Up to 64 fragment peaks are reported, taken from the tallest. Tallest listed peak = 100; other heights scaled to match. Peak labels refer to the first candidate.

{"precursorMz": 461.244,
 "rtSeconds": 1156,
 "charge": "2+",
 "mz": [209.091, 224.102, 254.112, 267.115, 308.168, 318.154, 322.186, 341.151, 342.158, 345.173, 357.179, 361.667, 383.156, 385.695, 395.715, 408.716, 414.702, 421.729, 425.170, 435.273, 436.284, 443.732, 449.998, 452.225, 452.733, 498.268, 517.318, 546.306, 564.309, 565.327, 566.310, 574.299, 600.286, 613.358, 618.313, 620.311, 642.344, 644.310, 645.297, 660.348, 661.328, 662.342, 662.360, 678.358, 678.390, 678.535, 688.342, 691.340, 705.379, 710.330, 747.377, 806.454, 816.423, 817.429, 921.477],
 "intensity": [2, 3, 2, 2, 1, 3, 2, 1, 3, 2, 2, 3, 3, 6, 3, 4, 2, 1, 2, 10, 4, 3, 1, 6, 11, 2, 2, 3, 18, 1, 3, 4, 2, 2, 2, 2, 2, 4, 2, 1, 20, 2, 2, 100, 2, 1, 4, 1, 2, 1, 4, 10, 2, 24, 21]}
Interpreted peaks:
y2 +FR: 322.186
y3 +L: 435.273
y4 +E: 564.309
y5 +N: 678.358
y6 +K: 806.454
b6: 747.377
y4-H2O: 546.306
y5-H2O: 660.348
y5-NH3: 661.328
b3-NH3: 341.151
precursor-NH3^2+: 452.733
precursor: 921.477
internal-NEL: 357.179
Rank 1: DKNELFR
Probability: 99%
PTMs: none
Elemental formula: C40H64N12O13
Theoretical neutral mass: 920.4716 Da
Share of listed intensity explained: 61%
Cleavages seen: 6 of 6
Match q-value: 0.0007
Protein match: TonB-linked outer membrane protein, SusC/RagA family (SAMN05444388_101374, A0A1M5GE35)
Location: 501-507
Organism: Flavobacterium johnsoniae
Precursor neutral mass: 920.473 Da
Residues the ladder does not order: none

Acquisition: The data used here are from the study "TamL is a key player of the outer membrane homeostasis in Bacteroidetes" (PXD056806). The sample analysed here came from Flavobacterium johnsoniae. Sample conditions: medium: CYE medium. The proteins had been digested by trypsin. Instrument = timsTOF Pro.